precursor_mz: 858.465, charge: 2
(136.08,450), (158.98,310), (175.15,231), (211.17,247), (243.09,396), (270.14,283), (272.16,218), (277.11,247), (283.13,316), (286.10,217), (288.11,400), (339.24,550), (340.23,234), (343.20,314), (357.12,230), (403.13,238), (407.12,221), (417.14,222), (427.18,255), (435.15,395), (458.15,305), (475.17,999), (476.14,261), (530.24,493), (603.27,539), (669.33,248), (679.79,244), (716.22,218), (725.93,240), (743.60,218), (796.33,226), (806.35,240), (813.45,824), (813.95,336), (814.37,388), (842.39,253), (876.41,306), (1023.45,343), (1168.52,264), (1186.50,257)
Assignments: 475.17 [y5], 603.27 [y6 +K], 716.22 [y7 +I], 813.45 [y8 +P], 1168.52 [y11 +IEI], 158.98 [b2 +GT], 288.11 [b3 +E], 435.15 [b4 +F], 458.15 [y5-NH3], 796.33 [y8-NH3], 270.14 [b3-H2O], 417.14 [b4-H2O], 530.24 [b5-H2O], 407.12 [a4], 476.14 [y5 M+1]
Assignment: GTEFIIEIPIKPASSN (almost certain, 99%)
Chemical formula: C78H126N18O25; Intensity explained: 45%; Bonds covered: 8 of 15; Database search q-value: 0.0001; Observed mass: 1714.915 Da

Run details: Sample: Trichodesmium erythraeum IMS101. Sample conditions: strain: IMS101. The proteins were cleaved with trypsin. The instrument was Orbitrap Fusion. Fragment tolerance: 0.5 m/z.